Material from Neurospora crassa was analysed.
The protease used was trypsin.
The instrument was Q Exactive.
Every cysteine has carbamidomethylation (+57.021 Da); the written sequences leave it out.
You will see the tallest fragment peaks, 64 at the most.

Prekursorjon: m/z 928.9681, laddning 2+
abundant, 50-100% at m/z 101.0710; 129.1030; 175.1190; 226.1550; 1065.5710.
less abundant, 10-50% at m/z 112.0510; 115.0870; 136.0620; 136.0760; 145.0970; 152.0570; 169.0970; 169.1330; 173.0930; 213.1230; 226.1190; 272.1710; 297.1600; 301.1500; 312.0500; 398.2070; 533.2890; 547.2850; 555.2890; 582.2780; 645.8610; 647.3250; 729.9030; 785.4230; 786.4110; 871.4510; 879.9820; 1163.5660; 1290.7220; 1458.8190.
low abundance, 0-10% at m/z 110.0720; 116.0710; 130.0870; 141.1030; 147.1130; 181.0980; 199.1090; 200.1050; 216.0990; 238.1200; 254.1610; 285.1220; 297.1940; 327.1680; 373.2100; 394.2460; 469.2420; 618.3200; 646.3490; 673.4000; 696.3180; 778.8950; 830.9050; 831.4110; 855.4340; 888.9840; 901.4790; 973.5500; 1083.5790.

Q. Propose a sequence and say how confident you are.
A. TAQPAPKPIS[+79.9663]PAASVADR
Confidence: high

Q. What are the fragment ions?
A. 101.0710 -> Q immonium; 141.1030 -> internal PA-CO; 145.0970 -> a2+; 169.0970 -> internal PA; 173.0930 -> b2+; 175.1190 -> y1+; 200.1050 -> internal AQ; 226.1190 -> internal QP; 226.1550 -> internal PK; 297.1940 -> internal APK; 301.1500 -> b3+; 327.1680 -> internal PAAS; 394.2460 -> internal PAPK; 398.2070 -> b4+; 469.2420 -> b5+; 533.2890 -> y11-H3PO4++; 547.2850 -> y5+; 582.2780 -> y11++; 618.3200 -> y6+; 645.8610 -> y13-H3PO4++; 647.3250 -> b13-NH3++; 729.9030 -> y15-H3PO4++; 778.8950 -> y15++; 786.4110 -> y8+; 855.4340 -> y9-H3PO4+; 879.9820 -> p-H3PO4++; 973.5500 -> b10-H3PO4+; 1065.5710 -> y11-H3PO4+; 1163.5660 -> y11+; 1290.7220 -> y13-H3PO4+; 1458.8190 -> y15-H3PO4+

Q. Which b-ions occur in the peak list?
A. b2, b3, b4 and b5.